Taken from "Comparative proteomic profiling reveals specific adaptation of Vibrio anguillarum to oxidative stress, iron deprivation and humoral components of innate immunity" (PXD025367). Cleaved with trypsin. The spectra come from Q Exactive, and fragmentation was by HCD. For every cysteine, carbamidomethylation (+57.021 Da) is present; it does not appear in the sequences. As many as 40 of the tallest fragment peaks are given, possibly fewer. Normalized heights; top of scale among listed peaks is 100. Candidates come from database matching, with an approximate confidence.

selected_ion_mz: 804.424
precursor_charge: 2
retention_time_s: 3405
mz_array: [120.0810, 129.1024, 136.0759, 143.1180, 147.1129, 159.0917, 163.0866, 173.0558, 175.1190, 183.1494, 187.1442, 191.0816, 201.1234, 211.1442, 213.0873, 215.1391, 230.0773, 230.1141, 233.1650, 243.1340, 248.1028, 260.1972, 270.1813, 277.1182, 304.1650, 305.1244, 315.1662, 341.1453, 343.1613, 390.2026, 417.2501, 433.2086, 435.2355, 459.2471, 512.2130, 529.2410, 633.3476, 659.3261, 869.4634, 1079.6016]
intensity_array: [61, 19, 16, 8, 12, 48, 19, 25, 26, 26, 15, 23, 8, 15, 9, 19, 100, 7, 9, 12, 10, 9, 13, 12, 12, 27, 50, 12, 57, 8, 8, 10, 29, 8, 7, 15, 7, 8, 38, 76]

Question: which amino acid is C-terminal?
Arginine (R)

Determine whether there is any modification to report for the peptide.
Yes, the peptide has carbamylation on the N-terminus.

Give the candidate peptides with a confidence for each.
(carb)-EGLWPLPLAEFHR (prob. 0.90)

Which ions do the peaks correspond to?
175.12	y1
459.25	y3
659.33	y5
869.46	y7
435.24	y7^2
1079.60	y9
633.35	y10^2
173.06	b1
230.08	b2
343.16	b3
529.24	b4
315.17	a3
183.15	int PL-CO
211.14	int PL
277.12	int EF
120.08	imm(F)
159.09	imm(W)

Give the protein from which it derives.
Aminopeptidase PepB (pepB, A0ABR9Z6D6), residues 341 to 353.

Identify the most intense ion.
The ion observed at m/z 230.0773 is b2. It represents the first 2 residues (EG), charge 1+.

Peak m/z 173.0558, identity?
Ion: b1. m/z: 173.0558. Corresponds to the first residue (E), charge 1+.

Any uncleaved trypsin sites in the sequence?
No missed cleavages.